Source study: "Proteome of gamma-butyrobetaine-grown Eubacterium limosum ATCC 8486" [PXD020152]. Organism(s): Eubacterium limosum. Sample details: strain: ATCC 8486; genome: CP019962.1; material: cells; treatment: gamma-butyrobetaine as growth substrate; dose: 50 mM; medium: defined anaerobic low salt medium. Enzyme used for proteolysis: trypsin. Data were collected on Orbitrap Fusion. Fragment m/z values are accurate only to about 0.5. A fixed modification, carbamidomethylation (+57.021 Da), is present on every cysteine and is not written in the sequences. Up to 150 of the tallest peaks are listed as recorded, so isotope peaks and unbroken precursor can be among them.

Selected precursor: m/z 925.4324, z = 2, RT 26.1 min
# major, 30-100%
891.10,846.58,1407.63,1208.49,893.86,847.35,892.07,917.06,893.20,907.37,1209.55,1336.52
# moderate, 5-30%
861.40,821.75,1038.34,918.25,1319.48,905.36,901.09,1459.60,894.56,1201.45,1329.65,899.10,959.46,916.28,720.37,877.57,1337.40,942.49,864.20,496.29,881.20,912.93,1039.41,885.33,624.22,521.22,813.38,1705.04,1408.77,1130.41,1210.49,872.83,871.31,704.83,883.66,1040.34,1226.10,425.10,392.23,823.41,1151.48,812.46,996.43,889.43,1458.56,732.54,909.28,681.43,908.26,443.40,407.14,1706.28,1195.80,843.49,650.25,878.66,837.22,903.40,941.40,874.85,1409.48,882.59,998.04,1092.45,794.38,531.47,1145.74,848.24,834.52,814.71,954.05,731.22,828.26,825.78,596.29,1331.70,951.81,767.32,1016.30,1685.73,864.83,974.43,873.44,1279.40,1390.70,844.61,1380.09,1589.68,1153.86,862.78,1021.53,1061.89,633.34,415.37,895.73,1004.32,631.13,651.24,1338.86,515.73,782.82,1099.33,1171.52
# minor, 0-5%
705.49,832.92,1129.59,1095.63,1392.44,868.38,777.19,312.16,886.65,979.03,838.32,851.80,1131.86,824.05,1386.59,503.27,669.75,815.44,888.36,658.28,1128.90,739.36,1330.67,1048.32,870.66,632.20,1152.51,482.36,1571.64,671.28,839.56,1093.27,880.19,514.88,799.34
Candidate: SAGGGIAQGLM(+15.99)GNAQEMNK
Certainty: 99%
Also possible: none
Molecular formula: C73H124N24O28S2
Calculated monoisotopic mass: 1848.8458 Da
Mass error: +2.4 ppm
Matched intensity: 41%
Cleavages seen: 13 of 18
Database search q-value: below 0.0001
Stretches of unproven order: S1-A2, G3-I6, N18-K19
Annotated peaks:
ion	m/z
b5-H2O+	312.16
y3+	392.23
b6-H2O+	425.10
b6+	443.40
b7-H2O+	496.29
y4+	521.22
b8-H2O+	624.22
y6+	720.37
b10-H2O+	794.38
b10+	812.46
y17++	846.58
y8+	891.10
y8+ isotope	892.07
prec-H2O++	916.28
b11-H2O+	941.40
b11-NH3+	942.49
b11+	959.46
b12+	1016.30
y9+	1038.34
y9+ isotope	1039.41
b13+	1130.41
y10+	1151.48
y10+ isotope	1152.51
b14+	1201.45
y11+	1208.49
y11+ isotope	1209.55
y12-NH3+	1319.48
b15+	1329.65
b15+ isotope	1330.67
y12+	1336.52
y12+ isotope	1337.40
y13+	1407.63
y13+ isotope	1408.77
b16+	1458.56
b17-H2O+	1571.64
b17+	1589.68
b18-H2O+	1685.73